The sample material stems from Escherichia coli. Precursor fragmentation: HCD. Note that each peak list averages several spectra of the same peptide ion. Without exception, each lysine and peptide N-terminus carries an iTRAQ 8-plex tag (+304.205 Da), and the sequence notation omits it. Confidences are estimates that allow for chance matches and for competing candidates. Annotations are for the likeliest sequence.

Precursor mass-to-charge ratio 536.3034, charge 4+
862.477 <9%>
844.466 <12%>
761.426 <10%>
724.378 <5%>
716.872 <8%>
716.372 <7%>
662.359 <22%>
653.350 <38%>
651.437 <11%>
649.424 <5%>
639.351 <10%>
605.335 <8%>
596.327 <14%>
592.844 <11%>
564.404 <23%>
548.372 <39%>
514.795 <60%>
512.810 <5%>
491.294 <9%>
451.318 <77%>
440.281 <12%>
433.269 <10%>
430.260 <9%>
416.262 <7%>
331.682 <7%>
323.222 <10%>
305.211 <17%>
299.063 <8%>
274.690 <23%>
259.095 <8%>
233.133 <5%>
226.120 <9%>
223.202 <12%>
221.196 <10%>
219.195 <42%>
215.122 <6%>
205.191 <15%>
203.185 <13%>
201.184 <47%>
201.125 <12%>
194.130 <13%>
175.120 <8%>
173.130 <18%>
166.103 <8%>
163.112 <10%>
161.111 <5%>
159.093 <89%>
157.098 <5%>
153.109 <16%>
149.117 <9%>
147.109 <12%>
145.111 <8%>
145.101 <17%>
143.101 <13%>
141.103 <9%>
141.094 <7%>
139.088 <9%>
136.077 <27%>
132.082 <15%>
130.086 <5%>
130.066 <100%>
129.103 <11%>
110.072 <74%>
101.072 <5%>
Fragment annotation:
101.072 immonium Q
136.077 immonium Y
159.093 immonium W
226.120 internal PGA
305.211 intact tag
433.269 b1
451.318 y1
514.795 b7^2
564.404 y2
596.327 b8^2
651.437 y3
653.350 b9^2
Peptide candidates:
  QVRPGADYNWSLK (99%)
PTMs: only the fixed ones | Molecular formula: C83[13C]14H152N26[15N]2O26 | Matched intensity: 33% | Species: Escherichia coli | Residues the ladder does not order: V2-D7